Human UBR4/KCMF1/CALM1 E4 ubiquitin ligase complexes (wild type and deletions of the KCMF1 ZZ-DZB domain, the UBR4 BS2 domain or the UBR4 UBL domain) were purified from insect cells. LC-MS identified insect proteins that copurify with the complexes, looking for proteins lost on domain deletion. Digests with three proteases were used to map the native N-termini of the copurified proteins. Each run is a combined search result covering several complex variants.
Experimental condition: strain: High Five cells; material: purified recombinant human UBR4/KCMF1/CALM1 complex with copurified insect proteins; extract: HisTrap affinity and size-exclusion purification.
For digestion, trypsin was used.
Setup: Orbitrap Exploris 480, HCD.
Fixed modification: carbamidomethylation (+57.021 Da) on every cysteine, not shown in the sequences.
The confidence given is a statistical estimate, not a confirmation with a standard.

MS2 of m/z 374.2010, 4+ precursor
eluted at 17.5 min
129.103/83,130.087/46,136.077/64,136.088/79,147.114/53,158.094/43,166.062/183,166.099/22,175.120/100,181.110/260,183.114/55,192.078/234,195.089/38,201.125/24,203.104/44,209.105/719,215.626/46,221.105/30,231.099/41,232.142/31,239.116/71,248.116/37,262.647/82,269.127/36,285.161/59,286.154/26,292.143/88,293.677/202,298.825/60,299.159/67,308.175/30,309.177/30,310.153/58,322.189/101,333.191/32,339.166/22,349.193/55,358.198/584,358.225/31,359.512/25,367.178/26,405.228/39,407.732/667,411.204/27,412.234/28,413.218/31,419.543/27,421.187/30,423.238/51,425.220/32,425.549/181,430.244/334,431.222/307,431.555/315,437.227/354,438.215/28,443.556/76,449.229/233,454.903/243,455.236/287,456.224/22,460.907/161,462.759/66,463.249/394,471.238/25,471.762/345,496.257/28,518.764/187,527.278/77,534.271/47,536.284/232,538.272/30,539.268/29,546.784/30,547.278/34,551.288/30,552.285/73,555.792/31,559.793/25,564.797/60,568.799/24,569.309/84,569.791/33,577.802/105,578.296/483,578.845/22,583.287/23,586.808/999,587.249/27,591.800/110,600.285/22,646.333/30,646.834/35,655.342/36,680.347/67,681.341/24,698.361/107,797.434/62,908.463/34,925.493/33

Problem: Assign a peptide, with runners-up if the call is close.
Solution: LAHTEQVERPTGR (confidence 99%)

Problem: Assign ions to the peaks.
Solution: 175.120 y(1) | 232.142 y(2) | 333.191 y(3) | 430.244 y(4) | 215.626 y(4)++ | 293.677 y(5)++ | 358.198 y(6)++ | 407.732 y(7)++ | 471.762 y(8)++ | 536.284 y(9)++ | 586.808 y(10)++ | 655.342 y(11)++ | 437.227 y(11)+++ | 460.907 y(12)+++ | 322.189 b(3) | 423.238 b(4) | 552.285 b(5) | 680.347 b(6) | 158.094 y(1)-NH3 | 412.234 y(4)-H2O | 413.218 y(4)-NH3 | 285.161 y(5)-NH3++ | 698.361 y(6)-NH3 | 349.193 y(6)-H2O++ | 797.434 y(7)-NH3 | 925.493 y(8)-NH3 | 462.759 y(8)-H2O++ | 463.249 y(8)-NH3++ | 527.278 y(9)-H2O++ | 577.802 y(10)-H2O++ | 578.296 y(10)-NH3++ | 646.333 y(11)-H2O++ | 405.228 b(4)-H2O | 534.271 b(5)-H2O | 181.110 internal AH-CO | 203.104 internal TE-CO | 209.105 internal AH | 221.105 internal HT-H2O | 231.099 internal TE | 239.116 internal HT | 286.154 internal ER | 292.143 internal AHT-H2O | 310.153 internal AHT | 646.834 y(11)-H2O++ M+1

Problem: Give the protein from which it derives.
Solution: Uncharacterized protein LOC113508980 isoform X1 (LOC113508980, A0A7E5X457), residues 342 to 354.

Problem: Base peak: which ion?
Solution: m/z 586.808 is y(10)++: the last 10 residues (TEQVERPTGR), charge 2+.